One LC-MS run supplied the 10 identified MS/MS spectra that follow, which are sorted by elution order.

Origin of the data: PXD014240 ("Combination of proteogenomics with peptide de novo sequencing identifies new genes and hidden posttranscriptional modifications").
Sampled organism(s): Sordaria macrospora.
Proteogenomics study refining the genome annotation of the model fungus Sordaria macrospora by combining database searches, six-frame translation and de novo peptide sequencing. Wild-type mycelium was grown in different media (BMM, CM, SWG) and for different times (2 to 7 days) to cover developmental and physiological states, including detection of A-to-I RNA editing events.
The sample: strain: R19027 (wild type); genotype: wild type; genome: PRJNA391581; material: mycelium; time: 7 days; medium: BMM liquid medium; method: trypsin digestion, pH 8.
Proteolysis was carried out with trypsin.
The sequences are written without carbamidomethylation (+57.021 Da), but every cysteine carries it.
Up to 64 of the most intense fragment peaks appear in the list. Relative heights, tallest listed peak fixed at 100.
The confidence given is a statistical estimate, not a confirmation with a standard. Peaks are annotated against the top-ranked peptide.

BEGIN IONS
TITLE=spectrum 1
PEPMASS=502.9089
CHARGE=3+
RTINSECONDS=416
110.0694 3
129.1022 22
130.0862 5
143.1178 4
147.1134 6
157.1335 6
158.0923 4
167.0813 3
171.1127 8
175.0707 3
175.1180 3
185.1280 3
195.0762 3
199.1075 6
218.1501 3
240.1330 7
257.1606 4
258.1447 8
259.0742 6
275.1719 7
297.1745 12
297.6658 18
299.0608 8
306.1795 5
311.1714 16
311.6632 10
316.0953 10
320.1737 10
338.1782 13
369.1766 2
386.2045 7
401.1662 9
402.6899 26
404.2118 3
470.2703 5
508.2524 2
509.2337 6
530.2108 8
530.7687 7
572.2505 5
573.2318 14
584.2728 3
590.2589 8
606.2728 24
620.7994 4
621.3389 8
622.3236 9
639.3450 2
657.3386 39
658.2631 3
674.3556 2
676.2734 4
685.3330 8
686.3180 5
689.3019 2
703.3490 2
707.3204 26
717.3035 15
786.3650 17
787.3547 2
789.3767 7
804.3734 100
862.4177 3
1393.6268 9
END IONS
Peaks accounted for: y1-H2O = 129.1022, y1-NH3 = 130.0862, internal GL-CO = 143.1178, y1 = 147.1134, internal GL = 171.1127, internal PT = 199.1075, b2-NH3 = 240.1330, b2 = 257.1606, y2-NH3 = 258.1447, y2 = 275.1719, b3-NH3 = 369.1766, b3 = 386.2045, internal PTSD = 401.1662, y7^2 = 402.6899, y3 = 404.2118, internal PTSDE = 530.2108, b5-H2O = 572.2505, b5-NH3 = 573.2318, b5 = 590.2589, y5 = 606.2728, b6-CH4SO = 639.3450, internal PTSDEQ = 658.2631, b6-H2O = 685.3330, b6-NH3 = 686.3180, y6-H2O = 689.3019, b6 = 703.3490, y6 = 707.3204, y7-H2O = 786.3650, y7-NH3 = 787.3547, y7 = 804.3734
First choice: QKEM(ox)GLPTSDEQK (confidence 99%)
Calculated mass: 1505.7032 Da
Matched intensity: 57%

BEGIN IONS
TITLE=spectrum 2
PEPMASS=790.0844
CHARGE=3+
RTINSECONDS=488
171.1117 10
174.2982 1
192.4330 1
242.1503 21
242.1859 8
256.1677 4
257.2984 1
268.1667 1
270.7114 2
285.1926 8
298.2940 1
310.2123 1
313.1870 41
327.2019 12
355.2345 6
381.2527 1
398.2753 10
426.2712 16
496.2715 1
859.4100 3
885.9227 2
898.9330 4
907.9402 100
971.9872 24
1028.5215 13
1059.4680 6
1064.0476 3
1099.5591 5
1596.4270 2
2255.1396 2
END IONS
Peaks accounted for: b2 = 171.1117, b3 = 242.1503, internal LK = 242.1859, internal AAL = 256.1677, a4 = 285.1926, b4 = 313.1870, internal VAAL = 355.2345, a5 = 398.2753, b5 = 426.2712, y18^2 = 859.4100, y19-H2O^2 = 898.9330, y19^2 = 907.9402, y20^2 = 971.9872, y21^2 = 1028.5215, y11 = 1059.4680, y22^2 = 1064.0476, y23^2 = 1099.5591
First choice: AVAALKPATTGTARPGSSASSSHSR (confidence 90%)
Calculated mass: 2367.2255 Da
Matched intensity: 90%

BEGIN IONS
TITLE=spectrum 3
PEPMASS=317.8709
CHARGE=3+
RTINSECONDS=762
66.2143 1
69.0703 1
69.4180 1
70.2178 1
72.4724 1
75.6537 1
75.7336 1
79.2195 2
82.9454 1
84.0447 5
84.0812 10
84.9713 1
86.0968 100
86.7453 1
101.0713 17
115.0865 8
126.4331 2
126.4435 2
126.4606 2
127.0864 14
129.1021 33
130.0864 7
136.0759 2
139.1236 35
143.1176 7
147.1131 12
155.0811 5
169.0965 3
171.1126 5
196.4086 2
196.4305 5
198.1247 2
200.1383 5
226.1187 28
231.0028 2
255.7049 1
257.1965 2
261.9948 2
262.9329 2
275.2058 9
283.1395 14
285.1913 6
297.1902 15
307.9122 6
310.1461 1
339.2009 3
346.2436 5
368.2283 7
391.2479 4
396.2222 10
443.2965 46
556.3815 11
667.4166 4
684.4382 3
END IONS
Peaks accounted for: immonium Q-NH3 = 84.0447, immonium K-NH3 = 84.0812, immonium L/I = 86.0968, immonium Q = 101.0713, internal GP-CO = 127.0864, y1-H2O = 129.1021, y1-NH3 = 130.0864, a2 = 143.1176, y1 = 147.1131, internal GP = 155.0811, internal PA = 169.0965, b2 = 171.1126, internal PQ-CO = 198.1247, internal AK = 200.1383, internal PQ = 226.1187, y2-H2O = 257.1965, y2 = 275.2058, internal GPQ = 283.1395, internal PAK = 297.1902, internal PQI = 339.2009, y3 = 346.2436, a4 = 368.2283, y7^2 = 391.2479, b4 = 396.2222, y4 = 443.2965, y5 = 556.3815, y6-NH3 = 667.4166, y6 = 684.4382
First choice: LGPQIPAKK (confidence 99%)
Calculated mass: 950.5913 Da
Matched intensity: 81%

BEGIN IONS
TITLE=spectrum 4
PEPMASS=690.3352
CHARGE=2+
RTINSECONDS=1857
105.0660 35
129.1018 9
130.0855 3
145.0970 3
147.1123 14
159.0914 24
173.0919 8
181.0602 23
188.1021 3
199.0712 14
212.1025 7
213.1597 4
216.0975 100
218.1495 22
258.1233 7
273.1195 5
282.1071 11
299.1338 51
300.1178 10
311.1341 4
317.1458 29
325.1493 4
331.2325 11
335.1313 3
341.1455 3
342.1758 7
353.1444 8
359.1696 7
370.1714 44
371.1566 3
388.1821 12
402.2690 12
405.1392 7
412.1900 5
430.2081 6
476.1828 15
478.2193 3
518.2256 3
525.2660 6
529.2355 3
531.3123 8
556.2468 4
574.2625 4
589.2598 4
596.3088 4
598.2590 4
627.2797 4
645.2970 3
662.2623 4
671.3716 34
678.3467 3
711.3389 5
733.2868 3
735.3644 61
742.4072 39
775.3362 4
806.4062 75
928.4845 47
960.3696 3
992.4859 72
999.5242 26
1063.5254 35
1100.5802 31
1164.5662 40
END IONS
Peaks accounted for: y1-H2O = 129.1018, y1-NH3 = 130.0855, internal TA-CO = 145.0970, y1 = 147.1123, immonium W = 159.0914, internal TA = 173.0919, a2 = 188.1021, b2-NH3 = 199.0712, b2 = 216.0975, y2 = 218.1495, internal AW = 258.1233, b3-H2O = 299.1338, b3-NH3 = 300.1178, b3 = 317.1458, y3 = 331.2325, internal TAW = 359.1696, b4-H2O = 370.1714, b4-NH3 = 371.1566, b4 = 388.1821, y4 = 402.2690, internal TAWA = 430.2081, y5 = 531.3123, b5-H2O = 556.2468, b5 = 574.2625, b6 = 645.2970, y7-CH4SO = 671.3716, y6 = 678.3467, y7 = 735.3644, y8-CH4SO = 742.4072, y8 = 806.4062, y9-CH4SO = 928.4845, y9 = 992.4859, y10-CH4SO = 999.5242, y10 = 1063.5254, y11 = 1164.5662
First choice: SQTAWAGM(ox)EAIAK (confidence 99%)
Calculated mass: 1378.6551 Da
Matched intensity: 79%

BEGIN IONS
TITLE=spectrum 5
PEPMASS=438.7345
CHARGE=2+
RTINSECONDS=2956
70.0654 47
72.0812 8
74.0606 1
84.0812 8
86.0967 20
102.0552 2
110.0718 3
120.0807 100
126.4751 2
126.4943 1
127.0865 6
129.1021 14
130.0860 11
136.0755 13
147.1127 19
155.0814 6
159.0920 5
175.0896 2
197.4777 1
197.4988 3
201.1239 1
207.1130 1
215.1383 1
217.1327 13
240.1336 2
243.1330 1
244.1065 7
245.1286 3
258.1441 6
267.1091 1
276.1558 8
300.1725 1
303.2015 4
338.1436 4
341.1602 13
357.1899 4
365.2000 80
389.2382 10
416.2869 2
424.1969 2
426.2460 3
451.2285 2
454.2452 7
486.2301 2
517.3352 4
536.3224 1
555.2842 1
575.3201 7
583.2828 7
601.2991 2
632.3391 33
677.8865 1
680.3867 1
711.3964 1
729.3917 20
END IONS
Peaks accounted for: immonium P = 70.0654, immonium K-NH3 = 84.0812, immonium L/I = 86.0967, immonium E = 102.0552, immonium F = 120.0807, internal PG-CO = 127.0865, y1-H2O = 129.1021, y1-NH3 = 130.0860, y1 = 147.1127, internal PG = 155.0814, immonium W = 159.0920, internal LE-CO = 215.1383, a2 = 217.1327, internal LE = 243.1330, internal GW = 244.1065, b2 = 245.1286, y2-H2O = 258.1441, y2 = 276.1558, internal WL = 300.1725, internal PGW = 341.1602, internal GWL = 357.1899, y6^2 = 365.2000, y3 = 389.2382, internal PGWL = 454.2452, y4 = 575.3201, internal PGWLE = 583.2828, y5 = 632.3391, y6 = 729.3917
First choice: FPGWLEK (confidence 99%)
Calculated mass: 875.4541 Da
Matched intensity: 87%
Probably co-isolated: EHALLAYTLGVK (3+, m/z 438.92): b2 = 267.1091, y3 = 303.2015, b3 = 338.1436, y4 = 416.2869, b4 = 451.2285, y5 = 517.3352

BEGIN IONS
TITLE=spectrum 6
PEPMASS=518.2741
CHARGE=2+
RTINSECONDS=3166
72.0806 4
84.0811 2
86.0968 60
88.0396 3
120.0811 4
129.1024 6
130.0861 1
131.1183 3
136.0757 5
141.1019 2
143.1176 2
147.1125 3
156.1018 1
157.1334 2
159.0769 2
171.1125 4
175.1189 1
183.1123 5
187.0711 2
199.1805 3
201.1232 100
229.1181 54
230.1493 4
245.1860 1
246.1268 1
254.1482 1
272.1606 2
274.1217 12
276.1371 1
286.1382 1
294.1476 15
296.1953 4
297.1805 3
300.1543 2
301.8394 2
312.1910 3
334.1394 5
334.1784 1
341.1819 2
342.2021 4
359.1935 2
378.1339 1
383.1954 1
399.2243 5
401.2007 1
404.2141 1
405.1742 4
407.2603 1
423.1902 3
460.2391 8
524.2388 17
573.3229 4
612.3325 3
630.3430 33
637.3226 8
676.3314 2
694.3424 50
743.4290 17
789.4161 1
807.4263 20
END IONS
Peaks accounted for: immonium K-NH3 = 84.0811, immonium L/I = 86.0968, a1 = 88.0396, y1-H2O = 129.1024, y1-NH3 = 130.0861, internal LG-CO = 143.1176, y1 = 147.1125, internal LG = 171.1125, a2 = 201.1232, b2 = 229.1181, y2-CH4SO = 230.1493, internal GLT-H2O = 254.1482, internal GLT = 272.1606, y2-H2O = 276.1371, y2 = 294.1476, b3 = 342.2021, y3-CH4SO = 359.1935, internal TEM(ox) = 378.1339, b4 = 399.2243, internal GLTE = 401.2007, y7^2 = 404.2141, y3 = 423.1902, y4-CH4SO = 460.2391, y4 = 524.2388, y5-CH4SO = 573.3229, y6-CH4SO = 630.3430, y5 = 637.3226, y6-H2O = 676.3314, y6 = 694.3424, y7-CH4SO = 743.4290, y7-H2O = 789.4161, y7 = 807.4263
First choice: DLLGLTEM(ox)K (confidence 99%)
Calculated mass: 1034.5318 Da
Matched intensity: 84%

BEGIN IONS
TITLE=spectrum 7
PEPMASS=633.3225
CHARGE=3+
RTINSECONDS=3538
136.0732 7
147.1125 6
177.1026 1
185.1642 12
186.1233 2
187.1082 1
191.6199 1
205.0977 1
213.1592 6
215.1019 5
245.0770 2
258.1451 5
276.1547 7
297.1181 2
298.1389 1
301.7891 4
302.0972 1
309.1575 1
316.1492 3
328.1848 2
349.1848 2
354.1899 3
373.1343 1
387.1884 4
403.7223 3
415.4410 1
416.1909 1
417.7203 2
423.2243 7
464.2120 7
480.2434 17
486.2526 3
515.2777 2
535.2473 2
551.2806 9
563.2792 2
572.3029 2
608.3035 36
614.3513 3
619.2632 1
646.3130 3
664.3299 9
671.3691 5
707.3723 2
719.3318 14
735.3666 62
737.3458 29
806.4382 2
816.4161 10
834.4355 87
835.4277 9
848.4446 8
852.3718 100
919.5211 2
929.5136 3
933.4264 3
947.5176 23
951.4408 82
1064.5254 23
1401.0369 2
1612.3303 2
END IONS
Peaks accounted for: immonium Y = 136.0732, y1 = 147.1125, internal GF-CO = 177.1026, internal VI-CO = 185.1642, internal GK = 186.1233, internal VD-CO = 187.1082, internal GF = 205.0977, internal VI = 213.1592, internal VD = 215.1019, internal DE = 245.0770, y2-H2O = 258.1451, y2 = 276.1547, internal DSL-H2O = 298.1389, internal DEG = 302.0972, internal DSL = 316.1492, internal IVD = 328.1848, b3 = 349.1848, internal DEGA = 373.1343, internal DSLA = 387.1884, b8^2 = 417.7203, y3 = 423.2243, b4 = 464.2120, y4 = 480.2434, y5 = 551.2806, b11-H2O^2 = 572.3029, y6 = 608.3035, b6-H2O = 646.3130, b6 = 664.3299, a7 = 707.3723, y7-H2O = 719.3318, b7 = 735.3666, y7 = 737.3458, a8 = 806.4382, b8-H2O = 816.4161, b8 = 834.4355, y8 = 852.3718, a9 = 919.5211, b9-H2O = 929.5136, y9-H2O = 933.4264, b9 = 947.5176, y9 = 951.4408, y10 = 1064.5254
First choice: YGKDSLAVIVDEGAGFEK (confidence 99%)
Calculated mass: 1896.9469 Da
Matched intensity: 92%

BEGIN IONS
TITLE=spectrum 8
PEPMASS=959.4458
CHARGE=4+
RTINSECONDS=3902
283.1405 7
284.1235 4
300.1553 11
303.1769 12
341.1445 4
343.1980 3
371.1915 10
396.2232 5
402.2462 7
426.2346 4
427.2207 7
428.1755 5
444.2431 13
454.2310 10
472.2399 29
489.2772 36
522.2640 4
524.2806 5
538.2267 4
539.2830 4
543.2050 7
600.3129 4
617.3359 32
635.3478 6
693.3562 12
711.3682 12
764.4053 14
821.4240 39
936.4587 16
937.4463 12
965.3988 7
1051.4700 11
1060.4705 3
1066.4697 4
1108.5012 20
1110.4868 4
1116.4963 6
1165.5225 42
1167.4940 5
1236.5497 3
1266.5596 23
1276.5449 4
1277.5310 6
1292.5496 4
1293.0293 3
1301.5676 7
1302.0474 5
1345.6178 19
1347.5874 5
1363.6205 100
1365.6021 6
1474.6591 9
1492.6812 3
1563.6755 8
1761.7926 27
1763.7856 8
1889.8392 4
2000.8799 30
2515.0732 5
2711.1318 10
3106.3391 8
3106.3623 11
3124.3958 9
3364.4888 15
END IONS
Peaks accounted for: internal PAN = 283.1405, b3 = 300.1553, y2 = 303.1769, a4 = 343.1980, b4 = 371.1915, internal PANI = 396.2232, y3 = 402.2462, internal PTGGD = 428.1755, a5 = 444.2431, b5-H2O = 454.2310, b5 = 472.2399, y4 = 489.2772, internal PAAPAN = 522.2640, internal PANIQ = 524.2806, internal PTGGDD = 543.2050, y5-NH3 = 600.3129, y5 = 617.3359, b8-H2O = 693.3562, b8 = 711.3682, y6 = 764.4053, y7 = 821.4240, y8 = 936.4587, y9 = 1051.4700, y10 = 1108.5012, y11 = 1165.5225, y12 = 1266.5596, y25-NH3^2 = 1292.5496, y13-H2O = 1345.6178, y13 = 1363.6205, y15-NH3 = 1474.6591, y30-H2O = 3106.3623, y30 = 3124.3958
First choice: GLEATPAAPANIQSWADDHPETAGAPTGGDDGFQSVQR (confidence 90%)
Calculated mass: 3833.7517 Da
Matched intensity: 70%

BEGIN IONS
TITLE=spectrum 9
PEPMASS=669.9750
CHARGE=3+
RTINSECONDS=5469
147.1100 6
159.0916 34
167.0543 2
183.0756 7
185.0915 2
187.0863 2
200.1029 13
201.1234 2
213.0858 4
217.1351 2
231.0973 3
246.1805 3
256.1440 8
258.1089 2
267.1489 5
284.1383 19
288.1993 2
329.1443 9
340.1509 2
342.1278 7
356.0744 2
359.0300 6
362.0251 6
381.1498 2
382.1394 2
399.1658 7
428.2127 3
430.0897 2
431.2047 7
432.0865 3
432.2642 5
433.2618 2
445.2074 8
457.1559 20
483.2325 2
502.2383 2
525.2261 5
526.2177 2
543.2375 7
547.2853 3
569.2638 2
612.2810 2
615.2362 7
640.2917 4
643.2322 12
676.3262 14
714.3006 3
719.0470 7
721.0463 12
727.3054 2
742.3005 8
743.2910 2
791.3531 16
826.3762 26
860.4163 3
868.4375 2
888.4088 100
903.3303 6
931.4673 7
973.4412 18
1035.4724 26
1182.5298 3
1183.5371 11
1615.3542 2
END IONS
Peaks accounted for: y1 = 147.1100, immonium W = 159.0916, b2-NH3 = 183.0756, internal DP-CO = 185.0915, b2 = 200.1029, internal DP = 213.0858, y2 = 246.1805, internal PW-CO = 256.1440, internal QE = 258.1089, internal PW = 284.1383, b3 = 329.1443, internal PDE = 342.1278, internal DPW = 399.1658, b4 = 428.2127, internal PWF = 431.2047, y3 = 432.2642, internal PDED = 457.1559, b5-H2O = 525.2261, b5-NH3 = 526.2177, b5 = 543.2375, y4 = 547.2853, b6 = 640.2917, internal PDEDW = 643.2322, y5 = 676.3262, internal PDEDWV = 742.3005, y6 = 791.3531, b7 = 826.3762, y7 = 888.4088, b8 = 973.4412, y8 = 1035.4724, y9 = 1182.5298
First choice: AQEVDPWFFPDEDWVK (confidence 99%)
Calculated mass: 2006.9050 Da
Matched intensity: 76%

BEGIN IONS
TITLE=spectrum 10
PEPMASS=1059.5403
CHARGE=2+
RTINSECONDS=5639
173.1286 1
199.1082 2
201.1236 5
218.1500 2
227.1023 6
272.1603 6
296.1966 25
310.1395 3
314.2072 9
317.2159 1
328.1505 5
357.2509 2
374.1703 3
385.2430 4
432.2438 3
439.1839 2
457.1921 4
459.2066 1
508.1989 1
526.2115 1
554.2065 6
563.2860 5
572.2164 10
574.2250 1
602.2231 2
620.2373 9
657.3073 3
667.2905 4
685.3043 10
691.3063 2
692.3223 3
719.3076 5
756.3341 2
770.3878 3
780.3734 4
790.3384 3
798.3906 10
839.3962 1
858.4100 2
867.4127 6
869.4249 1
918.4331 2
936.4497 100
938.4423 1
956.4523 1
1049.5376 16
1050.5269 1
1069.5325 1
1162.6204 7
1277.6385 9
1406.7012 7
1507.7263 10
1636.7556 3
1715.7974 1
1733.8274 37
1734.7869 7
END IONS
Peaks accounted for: a2 = 173.1286, internal PE-CO = 199.1082, b2 = 201.1236, y2 = 218.1500, internal PE = 227.1023, internal SLA = 272.1603, b3-H2O = 296.1966, internal PET-H2O = 310.1395, b3 = 314.2072, y3 = 317.2159, internal PET = 328.1505, a4 = 357.2509, internal PFE = 374.1703, b4 = 385.2430, y4 = 432.2438, internal PETE = 457.1921, internal TEDL = 459.2066, y5 = 563.2860, internal PETED = 572.2164, internal PFEMD = 620.2373, internal PETEDL = 685.3043, y6 = 692.3223, internal PFEMDV = 719.3076, y7 = 839.3962, y15-H2O^2 = 858.4100, y15^2 = 867.4127, y8-H2O = 918.4331, y8 = 936.4497, b9-H2O = 938.4423, b9 = 956.4523, y9 = 1049.5376, parent-H2O^2 = 1050.5269, b10 = 1069.5325, y10 = 1162.6204, y11 = 1277.6385, y12 = 1406.7012, y13 = 1507.7263, y14 = 1636.7556, y15-H2O = 1715.7974, y15 = 1733.8274
First choice: LSLAPETEDLIPFEMDVAK (confidence 99%)
Calculated mass: 2117.0602 Da
Matched intensity: 87%